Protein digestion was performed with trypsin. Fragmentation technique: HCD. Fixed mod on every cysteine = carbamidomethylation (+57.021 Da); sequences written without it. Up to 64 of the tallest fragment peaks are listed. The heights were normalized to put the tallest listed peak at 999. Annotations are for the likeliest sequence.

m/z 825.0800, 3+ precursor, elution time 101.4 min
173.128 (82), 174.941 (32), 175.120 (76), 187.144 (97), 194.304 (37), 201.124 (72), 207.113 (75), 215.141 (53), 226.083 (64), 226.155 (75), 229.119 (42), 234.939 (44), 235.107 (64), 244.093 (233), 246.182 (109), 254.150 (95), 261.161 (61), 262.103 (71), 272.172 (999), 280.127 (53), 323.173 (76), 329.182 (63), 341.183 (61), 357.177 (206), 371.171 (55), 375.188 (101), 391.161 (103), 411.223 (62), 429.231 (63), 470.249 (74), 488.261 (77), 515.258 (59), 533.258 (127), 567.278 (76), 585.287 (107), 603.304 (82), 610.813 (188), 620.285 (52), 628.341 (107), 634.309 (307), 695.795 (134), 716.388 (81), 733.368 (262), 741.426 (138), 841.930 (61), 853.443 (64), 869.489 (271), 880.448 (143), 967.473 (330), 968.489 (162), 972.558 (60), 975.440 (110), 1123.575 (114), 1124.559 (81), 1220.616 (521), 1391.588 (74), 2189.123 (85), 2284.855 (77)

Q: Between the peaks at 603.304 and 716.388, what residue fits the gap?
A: A residue mass of 113.084, that of leucine or isoleucine (L/I), matches the observed gap of 113.084.

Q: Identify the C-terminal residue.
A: Lysine (K)

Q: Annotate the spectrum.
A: {"173.13": "int. SI-CO", "201.12": "int. SI", "207.11": "int. SF-CO", "229.12": "int. LD", "235.11": "int. SF", "244.09": "b3-H2O+", "246.18": "y2+", "254.15": "int. PGV", "261.16": "int. LF", "262.10": "b3+", "341.18": "int. PGVS", "357.18": "b4-H2O+", "375.19": "b4+", "391.16": "int. FDQ", "533.26": "y5+", "585.29": "b6-H2O+", "603.30": "b6+", "610.81": "y12++", "634.31": "y6+", "716.39": "b7+", "733.37": "y7+", "880.45": "y8+", "967.47": "y9+", "1123.58": "y11+", "1220.62": "y12+"}

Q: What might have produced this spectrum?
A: SSSILDLFDQFPGVSFVTGDDVK
P(correct): 0.99
Other candidates: nothing close